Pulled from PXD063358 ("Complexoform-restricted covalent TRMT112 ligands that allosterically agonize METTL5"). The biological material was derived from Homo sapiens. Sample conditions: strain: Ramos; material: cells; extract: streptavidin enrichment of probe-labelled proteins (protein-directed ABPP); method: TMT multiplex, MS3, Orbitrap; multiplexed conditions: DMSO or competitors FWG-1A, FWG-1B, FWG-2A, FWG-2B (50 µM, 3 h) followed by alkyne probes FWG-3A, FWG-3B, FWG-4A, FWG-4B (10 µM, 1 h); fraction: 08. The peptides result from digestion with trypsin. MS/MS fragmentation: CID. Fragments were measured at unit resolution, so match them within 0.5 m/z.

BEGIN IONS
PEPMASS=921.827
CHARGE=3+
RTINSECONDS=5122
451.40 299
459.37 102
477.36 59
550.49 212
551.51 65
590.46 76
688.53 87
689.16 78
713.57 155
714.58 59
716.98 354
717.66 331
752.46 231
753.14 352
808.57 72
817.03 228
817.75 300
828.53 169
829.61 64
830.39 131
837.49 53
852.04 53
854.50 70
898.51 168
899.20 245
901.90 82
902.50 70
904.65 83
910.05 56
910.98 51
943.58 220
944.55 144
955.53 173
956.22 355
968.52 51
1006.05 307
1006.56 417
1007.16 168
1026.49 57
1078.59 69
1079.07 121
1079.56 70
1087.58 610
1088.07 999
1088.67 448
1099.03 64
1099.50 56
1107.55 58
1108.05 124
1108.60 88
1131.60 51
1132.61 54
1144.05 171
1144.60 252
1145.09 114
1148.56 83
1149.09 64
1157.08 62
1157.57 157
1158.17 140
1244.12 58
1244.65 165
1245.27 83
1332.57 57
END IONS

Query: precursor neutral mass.
The neutral mass is 2762.459 Da, from (m/z − 1.00728) × 3.

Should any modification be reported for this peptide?
Yes. Present: a TMTpro tag on K13 and a TMTpro tag on K18.

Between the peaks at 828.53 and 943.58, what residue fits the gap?
That is a gap of 115.05, so it matches aspartate (D) (residue mass 115.03).

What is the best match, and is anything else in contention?
YISLIYTNYEAGK[+304.2071]DDYVK[+304.2071] [confident]

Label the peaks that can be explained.
y13²⁺ 1088.07, y7²⁺ 716.98, y12²⁺ 1006.05, y1 451.40, y14²⁺ 1144.60, y8²⁺ 752.46, y9²⁺ 817.03, y5 943.58, y2 550.49, y11²⁺ 955.53, y4 828.53, y10²⁺ 898.51, y16²⁺ 1244.65, b17²⁺ 1157.57, y3 713.57, y5 iso1 944.55, b16²⁺ 1108.05, b4-H2O 459.37, y6²⁺ 688.53, b5 590.46, b7 854.50, y13-H2O²⁺ 1078.59, y2 iso1 551.51, y4 iso1 829.61, b4 477.36, y3 iso1 714.58, b9 1131.60

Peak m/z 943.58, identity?
m/z 943.58 is identified as y5, representing the last 5 residues (DDYVK), charge 1+.